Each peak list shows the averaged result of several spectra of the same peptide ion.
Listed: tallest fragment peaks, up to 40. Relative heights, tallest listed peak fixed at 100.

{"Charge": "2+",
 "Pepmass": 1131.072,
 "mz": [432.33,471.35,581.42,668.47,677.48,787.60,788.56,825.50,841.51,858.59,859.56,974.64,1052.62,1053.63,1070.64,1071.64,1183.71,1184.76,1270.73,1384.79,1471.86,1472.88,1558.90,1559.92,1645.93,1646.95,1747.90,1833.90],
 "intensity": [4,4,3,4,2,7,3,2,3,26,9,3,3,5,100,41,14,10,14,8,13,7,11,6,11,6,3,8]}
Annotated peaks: 787.60 -> y8, 858.59 -> y9, 1070.64 -> y11, 1183.71 -> y12, 1270.73 -> y13, 1384.79 -> y14, 1471.86 -> y15, 1558.90 -> y16, 1645.93 -> y17, 1833.90 -> y19, 471.35 -> y5-H2O, 841.51 -> y9-NH3, 1052.62 -> y11-H2O, 1053.63 -> y11-NH3, 788.56 -> y8 iso1, 1071.64 -> y11 iso1, 1184.76 -> y12 iso1, 1472.88 -> y15 iso1, 1559.92 -> y16 iso1, 1646.95 -> y17 iso1
Call: SNILSTSSSNSLPDAQGLVSGAR
Conf.: 0.90
Modified residues: none
Calculated monoisotopic mass: 2260.1295 Da
Residues whose order the peaks leave open: S1-L4, S5-T6, P13-D14, Q16-R23

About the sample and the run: The sample was taken from Zea mays. Fragmentation | HCD. Fragment masses are of low resolution, good to about 0.5 m/z.